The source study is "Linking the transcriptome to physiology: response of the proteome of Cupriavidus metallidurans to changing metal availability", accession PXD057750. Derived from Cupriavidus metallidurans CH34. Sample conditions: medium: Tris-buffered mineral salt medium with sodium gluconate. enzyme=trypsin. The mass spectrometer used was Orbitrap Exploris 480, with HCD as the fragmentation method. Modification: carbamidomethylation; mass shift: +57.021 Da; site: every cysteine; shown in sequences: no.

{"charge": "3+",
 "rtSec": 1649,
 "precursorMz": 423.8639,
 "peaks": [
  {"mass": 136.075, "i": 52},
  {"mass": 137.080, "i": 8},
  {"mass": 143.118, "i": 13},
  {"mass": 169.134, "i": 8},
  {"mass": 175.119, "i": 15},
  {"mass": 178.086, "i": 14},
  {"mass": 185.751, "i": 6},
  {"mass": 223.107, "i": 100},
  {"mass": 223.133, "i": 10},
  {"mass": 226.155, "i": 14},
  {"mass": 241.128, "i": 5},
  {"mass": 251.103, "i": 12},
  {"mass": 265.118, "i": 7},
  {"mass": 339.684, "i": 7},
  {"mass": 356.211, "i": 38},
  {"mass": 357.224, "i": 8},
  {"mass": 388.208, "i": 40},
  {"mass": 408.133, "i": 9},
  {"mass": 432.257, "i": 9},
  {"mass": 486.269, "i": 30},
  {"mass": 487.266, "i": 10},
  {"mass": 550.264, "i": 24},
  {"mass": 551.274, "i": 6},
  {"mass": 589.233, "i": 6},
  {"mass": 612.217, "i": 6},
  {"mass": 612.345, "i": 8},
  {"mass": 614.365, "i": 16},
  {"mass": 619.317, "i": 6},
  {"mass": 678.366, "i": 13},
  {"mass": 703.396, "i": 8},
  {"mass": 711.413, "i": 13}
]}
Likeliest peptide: SYEDPKEVM(ox)R
Match confidence: confident, 99%
Mods: oxidation on M9
Chemical formula: C53H84N14O20S
Theoretical neutral mass: 1268.5707 Da
Mass error: -0.7 ppm
Share of listed intensity explained: 75%
Bonds covered: 5 of 9
Neutral mass: 1268.570 Da
Order not fixed by the main ion series: S1-Y2, E3-D4, E7-M9
Fragment assignments: imm(Y) at 136.075, imm(Y) isotope at 137.080, y1 at 175.119, a2 at 223.107, int PK at 226.155, b2 at 251.103, y5^2 at 339.684, y6-CH4SO^2 at 356.211, y3-CH4SO at 357.224, y6^2 at 388.208, y4-CH4SO at 486.269, y4 at 550.264, y5-CH4SO at 614.365, y5 at 678.366, y6-CH4SO at 711.413